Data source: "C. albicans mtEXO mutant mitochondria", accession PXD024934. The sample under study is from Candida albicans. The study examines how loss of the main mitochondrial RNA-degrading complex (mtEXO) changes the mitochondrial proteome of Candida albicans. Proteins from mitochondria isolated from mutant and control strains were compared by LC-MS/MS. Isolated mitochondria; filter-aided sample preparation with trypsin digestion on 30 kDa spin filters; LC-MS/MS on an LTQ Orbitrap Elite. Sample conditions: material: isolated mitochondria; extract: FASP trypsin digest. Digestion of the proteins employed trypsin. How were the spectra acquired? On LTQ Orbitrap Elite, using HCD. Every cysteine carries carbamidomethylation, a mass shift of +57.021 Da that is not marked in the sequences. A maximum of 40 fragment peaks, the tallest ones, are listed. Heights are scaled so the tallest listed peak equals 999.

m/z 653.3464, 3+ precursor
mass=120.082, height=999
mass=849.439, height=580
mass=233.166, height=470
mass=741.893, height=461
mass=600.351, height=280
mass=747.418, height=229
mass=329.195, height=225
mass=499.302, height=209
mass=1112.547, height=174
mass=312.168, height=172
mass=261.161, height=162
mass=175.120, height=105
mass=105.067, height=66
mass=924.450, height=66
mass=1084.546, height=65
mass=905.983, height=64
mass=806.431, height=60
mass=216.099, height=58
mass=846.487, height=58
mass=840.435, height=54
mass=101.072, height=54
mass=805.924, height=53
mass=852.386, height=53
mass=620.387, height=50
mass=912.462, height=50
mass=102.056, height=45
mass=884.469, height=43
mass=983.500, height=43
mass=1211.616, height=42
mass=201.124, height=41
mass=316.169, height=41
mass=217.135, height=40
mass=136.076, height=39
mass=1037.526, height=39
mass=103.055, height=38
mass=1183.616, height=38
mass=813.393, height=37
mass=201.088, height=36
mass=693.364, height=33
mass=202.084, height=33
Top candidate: not identified